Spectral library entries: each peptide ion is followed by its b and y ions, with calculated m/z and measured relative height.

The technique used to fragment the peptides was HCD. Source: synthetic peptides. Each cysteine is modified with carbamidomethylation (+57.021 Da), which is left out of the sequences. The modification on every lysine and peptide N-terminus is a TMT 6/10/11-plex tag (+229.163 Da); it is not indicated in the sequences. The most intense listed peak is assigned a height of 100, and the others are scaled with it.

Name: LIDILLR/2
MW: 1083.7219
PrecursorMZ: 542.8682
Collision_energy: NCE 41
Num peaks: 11
175.119 65 y1
288.203 5 y2
343.254 20 b1
401.287 4 y3
456.338 9 b2
514.371 53 y4
571.365 100 b3
629.398 7 y5
684.449 55 b4
742.482 12 y6
797.533 26 b5

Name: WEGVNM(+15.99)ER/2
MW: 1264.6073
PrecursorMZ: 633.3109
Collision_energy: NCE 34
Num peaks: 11
175.119 100 y1
304.162 18 y2
416.250 37 b1
545.292 60 b2
602.314 37 b3
701.382 52 b4
721.330 21 y6
815.425 37 b5
850.372 16 y7
962.460 7 b6
1091.503 12 b7

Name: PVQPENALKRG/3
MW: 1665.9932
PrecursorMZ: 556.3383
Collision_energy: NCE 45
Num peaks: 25
232.140 9 y2
327.223 6 b1
351.745 2 y4^2
387.263 7 y5^2
426.291 86 b2
444.285 24 y6^2
508.806 2 y7^2
554.350 100 b3
557.333 32 y8^2
589.398 5 y3
621.362 9 y9^2
651.403 2 b4
670.896 5 y10^2
702.482 3 y4
718.437 2 b9^2
773.519 6 y5
780.445 10 b5
887.562 13 y6
894.488 7 b6
965.525 6 b7
1016.605 7 y7
1078.609 3 b8
1113.658 62 y8
1241.716 8 y9
1340.785 9 y10

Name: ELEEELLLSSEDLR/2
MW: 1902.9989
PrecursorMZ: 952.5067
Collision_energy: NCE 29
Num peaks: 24
175.119 11 y1
288.203 100 y2
359.213 18 b1
403.230 6 y3
472.297 9 b2
601.339 12 b3
619.305 5 y5
706.337 10 y6
730.382 10 b4
819.421 10 y7
859.425 15 b5
932.505 10 y8
972.509 17 b6
1045.589 8 y9
1085.593 21 b7
1174.631 9 y10
1198.677 17 b8
1285.709 6 b9
1303.674 9 y11
1432.717 7 y12
1501.783 1 b11
1545.801 12 y13
1616.810 47 b12
1729.895 5 b13